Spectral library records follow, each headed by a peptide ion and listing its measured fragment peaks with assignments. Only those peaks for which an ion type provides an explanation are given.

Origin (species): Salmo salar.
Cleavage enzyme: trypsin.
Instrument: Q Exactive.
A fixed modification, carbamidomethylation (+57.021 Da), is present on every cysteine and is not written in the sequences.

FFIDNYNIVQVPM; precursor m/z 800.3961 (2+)
228.134[9.85] <internal NI>
247.111[100.00] <y2>
295.144[5.97] <b2>
327.203[2.75] <internal NIV>
328.168[7.29] <y3-H2O>
346.181[2.81] <y3>
507.182[2.82] <internal DNYN>
523.256[1.77] <b4>
620.272[8.45] <b5-NH3>
897.376[3.55] <b7-NH3>
914.409[6.52] <b7>
1027.486[2.97] <b8>
Chance of being right: 99%

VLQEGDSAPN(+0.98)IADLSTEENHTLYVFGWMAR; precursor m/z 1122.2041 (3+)
175.118[20.37] <y1>
185.165[42.16] <a2>
201.123[27.10] <internal LS>
229.118[15.72] <internal N(+0.98)I>
242.149[27.83] <internal LQ>
258.108[33.69] <internal QE>
298.139[9.85] <internal DLS-H2O>
316.150[11.41] <internal DLS>
341.217[33.64] <b3>
371.192[6.43] <internal LQE>
377.196[18.69] <y3>
430.155[16.04] <internal QEGD>
470.261[10.57] <b4>
563.272[5.92] <y4>
620.296[36.77] <y5>
767.364[52.10] <y6>
783.361[6.08] <b8-NH3>
800.377[5.76] <b8>
866.432[45.51] <y7>
962.431[6.35] <y16-NH3^2+>
1027.494[24.15] <y17^2+>
1029.496[48.97] <y8>
1084.998[12.66] <y18^2+>
1120.526[24.28] <y19^2+>
1142.575[40.55] <y9>
1243.628[52.15] <y10>
1274.110[38.13] <y22-H2O^2+>
1283.112[100.00] <y22^2+>
1318.635[15.32] <y23^2+>
1353.134[14.97] <y24-H2O^2+>
1362.656[15.93] <y11-H2O>
1380.695[24.39] <y11>
1494.741[26.10] <y12>
1512.696[14.01] <y27^2+>
1623.771[16.04] <y13>
1752.792[18.57] <y14>
1853.884[19.74] <y15>
1940.898[29.81] <y16>
2053.971[11.95] <y17>
2169.021[10.39] <y18>
2240.031[10.40] <y19>
Chance of being right: 85%